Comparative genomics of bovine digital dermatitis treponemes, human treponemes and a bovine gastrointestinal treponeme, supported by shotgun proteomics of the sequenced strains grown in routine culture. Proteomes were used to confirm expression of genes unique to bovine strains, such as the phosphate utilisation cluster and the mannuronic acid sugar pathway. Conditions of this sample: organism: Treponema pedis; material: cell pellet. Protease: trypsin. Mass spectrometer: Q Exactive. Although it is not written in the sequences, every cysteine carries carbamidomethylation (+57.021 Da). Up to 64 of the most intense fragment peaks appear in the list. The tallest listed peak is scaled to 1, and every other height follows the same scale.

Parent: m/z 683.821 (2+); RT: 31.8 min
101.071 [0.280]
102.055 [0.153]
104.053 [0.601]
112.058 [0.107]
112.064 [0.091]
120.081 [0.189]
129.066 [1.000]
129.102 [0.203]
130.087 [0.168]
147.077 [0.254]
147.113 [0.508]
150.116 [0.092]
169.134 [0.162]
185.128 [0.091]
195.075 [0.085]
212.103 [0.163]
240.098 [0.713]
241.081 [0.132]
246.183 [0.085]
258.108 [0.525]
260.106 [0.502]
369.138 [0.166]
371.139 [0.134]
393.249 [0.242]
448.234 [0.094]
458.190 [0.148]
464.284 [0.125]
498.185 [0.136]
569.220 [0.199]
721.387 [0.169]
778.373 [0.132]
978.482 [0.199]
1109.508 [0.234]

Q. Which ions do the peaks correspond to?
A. 101.071 = imm Q; 102.055 = a1; 104.053 = imm M; 120.081 = imm F; 129.102 = y1-18; 130.087 = y1-17; 147.113 = y1; 240.098 = b2-18; 241.081 = b2-17; 246.183 = y2; 258.108 = b2; 260.106 = internal QM; 371.139 = b3-18; 393.249 = y3; 458.190 = internal EEQA; 464.284 = y4; 721.387 = y6; 978.482 = y8; 1109.508 = y9

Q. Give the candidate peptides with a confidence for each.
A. EQMQEEQAFVK, probability 0.99

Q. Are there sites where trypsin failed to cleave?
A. Zero.

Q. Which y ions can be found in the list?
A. y1, y2, y3, y4, y6, y8 and y9.

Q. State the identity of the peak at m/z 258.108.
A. The ion observed at m/z 258.108 is b2. It represents the first 2 residues (EQ), charge 1+.

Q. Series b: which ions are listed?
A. b2.